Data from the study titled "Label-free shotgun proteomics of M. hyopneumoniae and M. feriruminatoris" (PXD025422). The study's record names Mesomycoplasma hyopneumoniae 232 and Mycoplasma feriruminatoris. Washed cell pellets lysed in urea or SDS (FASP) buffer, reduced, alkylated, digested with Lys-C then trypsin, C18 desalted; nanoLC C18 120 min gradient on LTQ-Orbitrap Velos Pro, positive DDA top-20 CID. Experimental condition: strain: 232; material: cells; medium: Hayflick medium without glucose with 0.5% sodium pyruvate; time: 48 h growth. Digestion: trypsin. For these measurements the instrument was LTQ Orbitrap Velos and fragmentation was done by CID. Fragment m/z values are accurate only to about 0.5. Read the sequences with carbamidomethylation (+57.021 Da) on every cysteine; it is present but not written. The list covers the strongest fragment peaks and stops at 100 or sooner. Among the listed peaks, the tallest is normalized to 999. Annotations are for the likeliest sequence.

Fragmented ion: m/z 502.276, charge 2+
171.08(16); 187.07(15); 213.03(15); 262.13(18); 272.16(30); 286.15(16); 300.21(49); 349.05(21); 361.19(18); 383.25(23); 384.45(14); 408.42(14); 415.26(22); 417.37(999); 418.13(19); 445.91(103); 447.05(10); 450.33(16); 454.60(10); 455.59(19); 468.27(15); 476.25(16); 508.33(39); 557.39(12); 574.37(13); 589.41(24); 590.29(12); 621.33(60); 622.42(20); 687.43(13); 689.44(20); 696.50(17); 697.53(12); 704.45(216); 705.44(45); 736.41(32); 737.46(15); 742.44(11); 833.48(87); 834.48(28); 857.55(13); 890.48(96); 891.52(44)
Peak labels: 508.33 -> y(4), 621.33 -> y(5) +L, 736.41 -> y(6) +D, 833.48 -> y(7) +P, 417.37 -> y(7)++, 890.48 -> y(8) +G, 445.91 -> y(8)++, 383.25 -> b(4), 622.42 -> y(5) iso1, 737.46 -> y(6) iso1, 834.48 -> y(7) iso1, 891.52 -> y(8) iso1
Assignment: LGPDLFVDK (99%)
Modifications: none; Monoisotopic mass: 1002.5386 Da; Matched intensity: 67%; Bonds covered: 5 of 8; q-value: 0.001; Protein: Lipoprotein B (mhp390, Q600R4); Location: 133-141; Protein's organism: Mesomycoplasma hyopneumoniae